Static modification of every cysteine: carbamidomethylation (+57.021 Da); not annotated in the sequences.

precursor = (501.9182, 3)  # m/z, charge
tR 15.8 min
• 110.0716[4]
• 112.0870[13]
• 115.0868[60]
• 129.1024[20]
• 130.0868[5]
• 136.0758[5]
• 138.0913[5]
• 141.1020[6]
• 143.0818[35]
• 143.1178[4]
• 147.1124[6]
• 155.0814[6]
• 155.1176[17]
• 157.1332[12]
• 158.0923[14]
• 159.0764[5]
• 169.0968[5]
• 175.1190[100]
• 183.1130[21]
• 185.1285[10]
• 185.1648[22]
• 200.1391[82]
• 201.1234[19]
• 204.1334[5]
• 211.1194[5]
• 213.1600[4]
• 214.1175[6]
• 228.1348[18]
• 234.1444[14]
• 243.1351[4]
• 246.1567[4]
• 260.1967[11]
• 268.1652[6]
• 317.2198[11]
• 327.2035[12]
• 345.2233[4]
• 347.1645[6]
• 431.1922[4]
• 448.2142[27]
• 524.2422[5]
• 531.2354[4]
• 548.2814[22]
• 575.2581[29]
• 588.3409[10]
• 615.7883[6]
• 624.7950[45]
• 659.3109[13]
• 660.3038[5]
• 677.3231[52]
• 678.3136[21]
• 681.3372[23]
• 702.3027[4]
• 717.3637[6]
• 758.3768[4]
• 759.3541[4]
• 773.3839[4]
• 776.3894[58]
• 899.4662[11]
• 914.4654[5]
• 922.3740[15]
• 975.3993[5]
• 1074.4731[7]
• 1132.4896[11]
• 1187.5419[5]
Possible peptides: {"AAIVARDETETGDR": 0.99}
Chemical formula: C60H102N20O25
Matched intensity: 47%
Backbone bonds with an ion: 8 of 13
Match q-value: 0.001
Residues whose order the peaks leave open: A5-R6, D7-E8, T9-E10, G12-D13
Explained peaks: 175.12 -> y1, 115.09 -> a2, 624.80 -> y11++, 143.08 -> b2, 575.26 -> y10++, 448.21 -> y4, 681.34 -> y12++, 185.16 -> int IV-CO, 678.31 -> y6, 922.37 -> y8, 158.09 -> y1-NH3, 112.09 -> immonium R-NH3, 157.13 -> int AI-CO, 1132.49 -> y10-NH3, 185.13 -> int AI, 347.16 -> y3, 615.79 -> y11-H2O++, 159.08 -> int TG, 213.16 -> int IV, 431.19 -> y4-NH3, 531.24 -> y9-NH3++

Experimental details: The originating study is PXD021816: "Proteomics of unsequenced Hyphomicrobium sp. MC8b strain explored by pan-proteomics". Species of origin: Hyphomicrobium sp. MC8b. Conditions of this sample: strain: MC8b; material: cells; medium: mineral minimal medium; time: exponential phase; genome: PRJEB40967. Proteins were cut into peptides with trypsin. Instrument for these spectra: Q Exactive HF.